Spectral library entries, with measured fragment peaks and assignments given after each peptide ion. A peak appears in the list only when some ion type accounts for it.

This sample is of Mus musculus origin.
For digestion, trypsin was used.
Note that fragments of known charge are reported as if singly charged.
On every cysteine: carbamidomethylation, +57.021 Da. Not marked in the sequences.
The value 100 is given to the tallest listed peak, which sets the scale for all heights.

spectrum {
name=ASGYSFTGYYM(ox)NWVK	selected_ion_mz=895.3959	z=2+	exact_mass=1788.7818
|| ProductMz || Int. || label ||
|| 120.081 || 20 || F immonium ||
|| 129.102 || 19 || y1-H2O ||
|| 130.086 || 15 || y1-NH3 ||
|| 136.076 || 100 || Y immonium ||
|| 147.113 || 27 || y1 ||
|| 159.077 || 12 || b2 ||
|| 159.092 || 17 || W immonium ||
|| 198.087 || 34 || b3-H2O ||
|| 216.098 || 13 || b3 ||
|| 246.180 || 11 || y2 ||
|| 290.115 || 11 || internal SGY-H2O ||
|| 308.124 || 13 || internal SGY ||
|| 432.262 || 9 || y3 ||
|| 546.306 || 17 || y4 ||
|| 693.341 || 15 || y5 ||
|| 792.410 || 12 || y6-CH4SO ||
|| 856.401 || 25 || y6 ||
|| 1012.487 || 39 || y8-CH4SO ||
|| 1019.463 || 15 || y7 ||
|| 1076.487 || 56 || y8 ||
|| 1113.535 || 42 || y9-CH4SO ||
|| 1177.534 || 52 || y9 ||
|| 1260.604 || 19 || y10-CH4SO ||
|| 1347.633 || 29 || y11-CH4SO ||
|| 1411.639 || 30 || y11 ||
}
Chance of being right: 0.99

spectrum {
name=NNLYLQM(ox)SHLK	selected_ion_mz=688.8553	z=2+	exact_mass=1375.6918
|| ProductMz || Int. || label ||
|| 110.071 || 14 || H immonium ||
|| 129.102 || 20 || y1-H2O ||
|| 130.086 || 11 || y1-NH3 ||
|| 136.076 || 41 || Y immonium ||
|| 147.113 || 17 || y1 ||
|| 212.066 || 23 || b2-NH3 ||
|| 229.093 || 100 || b2 ||
|| 325.150 || 17 || b3-NH3 ||
|| 342.177 || 70 || b3 ||
|| 631.326 || 16 || y5 ||
|| 695.387 || 15 || y6-CH4SO ||
|| 742.362 || 12 || y6-NH3 ||
|| 759.385 || 23 || y6 ||
|| 808.471 || 33 || y7-CH4SO ||
|| 872.466 || 55 || y7 ||
|| 971.533 || 50 || y8-CH4SO ||
|| 1035.529 || 66 || y8 ||
|| 1084.616 || 15 || y9-CH4SO ||
|| 1148.606 || 15 || y9 ||
}
Chance of being right: 0.99